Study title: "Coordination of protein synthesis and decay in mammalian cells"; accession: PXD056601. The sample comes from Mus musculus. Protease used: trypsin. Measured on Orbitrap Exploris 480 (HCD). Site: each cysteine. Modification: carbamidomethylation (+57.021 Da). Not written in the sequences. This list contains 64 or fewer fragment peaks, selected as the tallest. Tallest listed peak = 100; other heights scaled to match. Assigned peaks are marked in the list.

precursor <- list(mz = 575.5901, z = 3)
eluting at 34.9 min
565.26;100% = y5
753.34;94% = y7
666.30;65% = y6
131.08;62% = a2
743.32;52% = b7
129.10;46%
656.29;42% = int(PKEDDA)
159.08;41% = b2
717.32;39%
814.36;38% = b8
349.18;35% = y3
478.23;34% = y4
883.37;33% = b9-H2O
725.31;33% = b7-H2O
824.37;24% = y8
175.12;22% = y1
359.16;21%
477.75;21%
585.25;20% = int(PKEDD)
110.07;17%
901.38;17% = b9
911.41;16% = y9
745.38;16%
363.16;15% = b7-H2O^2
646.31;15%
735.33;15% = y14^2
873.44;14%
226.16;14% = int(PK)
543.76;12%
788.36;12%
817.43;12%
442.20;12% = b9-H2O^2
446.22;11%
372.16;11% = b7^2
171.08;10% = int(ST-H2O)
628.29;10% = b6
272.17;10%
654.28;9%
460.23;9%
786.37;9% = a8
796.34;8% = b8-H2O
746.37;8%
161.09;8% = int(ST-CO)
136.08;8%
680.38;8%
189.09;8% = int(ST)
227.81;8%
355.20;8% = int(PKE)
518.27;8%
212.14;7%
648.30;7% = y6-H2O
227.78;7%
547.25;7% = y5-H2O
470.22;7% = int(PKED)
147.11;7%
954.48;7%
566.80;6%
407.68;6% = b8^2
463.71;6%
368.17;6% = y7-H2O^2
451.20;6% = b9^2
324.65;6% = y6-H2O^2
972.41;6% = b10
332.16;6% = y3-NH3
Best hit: SAPKEDDASASTSQ(deam)SSR
Conf.: confident, 99%
Modified residues: deamidation on Q14 | Chemical formula: C66H109N21O33 | Backbone bonds with an ion: 12 of 16 | From protein: Eukaryotic translation initiation factor 4B (Eif4b, Q8BGD9) | Residues: 340-356 | Observed mass: 1723.748 Da